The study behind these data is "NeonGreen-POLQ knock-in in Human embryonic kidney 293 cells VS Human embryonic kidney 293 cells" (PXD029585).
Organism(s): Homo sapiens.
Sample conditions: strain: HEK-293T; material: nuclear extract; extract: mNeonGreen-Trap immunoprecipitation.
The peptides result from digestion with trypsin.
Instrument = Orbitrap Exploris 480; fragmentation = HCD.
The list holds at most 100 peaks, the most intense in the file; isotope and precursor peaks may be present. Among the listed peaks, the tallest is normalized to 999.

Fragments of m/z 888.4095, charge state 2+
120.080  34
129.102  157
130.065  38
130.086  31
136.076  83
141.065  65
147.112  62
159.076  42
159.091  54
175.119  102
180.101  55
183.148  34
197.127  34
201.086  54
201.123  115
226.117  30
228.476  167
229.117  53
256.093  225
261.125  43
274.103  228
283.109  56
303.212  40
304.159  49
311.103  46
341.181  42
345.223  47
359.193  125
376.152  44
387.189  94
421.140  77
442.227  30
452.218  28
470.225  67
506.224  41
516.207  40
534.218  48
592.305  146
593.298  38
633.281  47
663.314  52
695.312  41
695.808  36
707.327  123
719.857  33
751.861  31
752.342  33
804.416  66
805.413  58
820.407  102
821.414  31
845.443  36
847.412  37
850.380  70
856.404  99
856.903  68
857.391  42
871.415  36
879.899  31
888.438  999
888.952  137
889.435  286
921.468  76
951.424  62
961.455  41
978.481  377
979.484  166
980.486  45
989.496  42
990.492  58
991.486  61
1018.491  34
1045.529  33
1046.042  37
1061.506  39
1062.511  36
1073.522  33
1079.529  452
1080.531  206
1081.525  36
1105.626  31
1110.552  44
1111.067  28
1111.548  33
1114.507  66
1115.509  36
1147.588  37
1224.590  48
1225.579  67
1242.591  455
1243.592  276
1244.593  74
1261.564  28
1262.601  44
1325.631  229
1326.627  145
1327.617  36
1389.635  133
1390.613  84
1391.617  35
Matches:
- GTDIM(ox)YTGTLDCWRK - confident
Modified residues: oxidation on M5
Mass error: +1.5 ppm
Source protein: ADP/ATP translocase 2 (SLC25A5, P05141)
Precursor neutral mass: 1774.804 Da
Residues whose order the peaks leave open: G1-T2, C12-W13
Marked peaks: 129.102: y(1)-H2O, 130.086: y(1)-NH3, 136.076: imm(Y), 141.065: b(2)-H2O, 147.112: y(1), 159.076: b(2), 159.091: imm(W), 201.123: int. DI-CO, 229.117: int. DI, 256.093: b(3)-H2O, 261.125: int. IM(ox), 274.103: b(3), 283.109: int. M(ox)Y-CO, 303.212: y(2), 311.103: int. M(ox)Y, 359.193: a(4), 376.152: int. DIM(ox), 387.189: b(4), 470.225: b(5)-CH4SO, 506.224: a(5), 516.207: b(5)-H2O, 534.218: b(5), 592.305: y(4), 663.314: y(11)-CH4SO²⁺, 695.312: y(11)²⁺, 695.808: y(11)²⁺ M+1, 707.327: y(5), 719.857: y(12)-CH4SO²⁺, 751.861: y(12)²⁺, 820.407: y(6), 821.414: y(6) M+1, 856.404: parent-CH4SO²⁺, 856.903: parent-CH4SO²⁺ M+1, 879.899: parent-NH3²⁺, 921.468: y(7), 961.455: y(8)-NH3, 978.481: y(8), 979.484: y(8) M+1, 980.486: y(8) M+2, 1061.506: y(9)-H2O, 1062.511: y(9)-H2O M+1, 1079.529: y(9), 1080.531: y(9) M+1, 1081.525: y(9) M+2, 1224.590: y(10)-H2O, 1225.579: y(10)-NH3, 1242.591: y(10), 1243.592: y(10) M+1, 1244.593: y(10) M+2, 1325.631: y(11)-CH4SO, 1326.627: y(11)-CH4SO M+1, 1389.635: y(11)